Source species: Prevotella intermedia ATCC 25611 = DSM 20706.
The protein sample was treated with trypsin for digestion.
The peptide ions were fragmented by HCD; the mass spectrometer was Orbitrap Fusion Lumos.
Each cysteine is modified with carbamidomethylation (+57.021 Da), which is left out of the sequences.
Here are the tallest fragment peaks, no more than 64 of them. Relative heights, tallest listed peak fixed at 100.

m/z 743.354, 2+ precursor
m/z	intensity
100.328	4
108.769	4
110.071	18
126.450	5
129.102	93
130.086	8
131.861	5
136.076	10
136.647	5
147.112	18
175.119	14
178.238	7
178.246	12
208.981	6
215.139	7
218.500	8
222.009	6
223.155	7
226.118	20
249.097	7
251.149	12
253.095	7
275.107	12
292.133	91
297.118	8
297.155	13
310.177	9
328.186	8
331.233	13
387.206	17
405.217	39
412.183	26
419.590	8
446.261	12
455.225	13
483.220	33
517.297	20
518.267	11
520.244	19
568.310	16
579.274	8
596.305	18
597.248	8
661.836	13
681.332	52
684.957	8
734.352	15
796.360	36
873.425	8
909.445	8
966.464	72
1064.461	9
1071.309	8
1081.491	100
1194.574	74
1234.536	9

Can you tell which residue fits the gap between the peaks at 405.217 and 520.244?
Measured gap 115.027 versus residue mass 115.027: a match to aspartate (D).

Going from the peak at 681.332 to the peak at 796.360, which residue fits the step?
The peaks are 115.028 apart, matching aspartate (D) with residue mass 115.027.

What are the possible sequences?
  M(diox)KIDGLDYNTQR [0.90]

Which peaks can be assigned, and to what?
ion	m/z
imm. Y	136.076
y1	175.119
b2-NH3	275.107
b2	292.133
b3-H2O	387.206
b3	405.217
y7²⁺	455.225
y4	518.267
b4	520.244
y11²⁺	661.836
y5	681.332
precursor-H2O²⁺	734.352
y6	796.360
y7	909.445
y8	966.464
y9	1081.491
y10	1194.574

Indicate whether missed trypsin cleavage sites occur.
1 missed, following K2.

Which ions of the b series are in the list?
b2, b3 and b4.

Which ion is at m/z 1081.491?
m/z 1081.491 is labelled y9, which refers to the last 9 residues (DGLDYNTQR), charge 1+.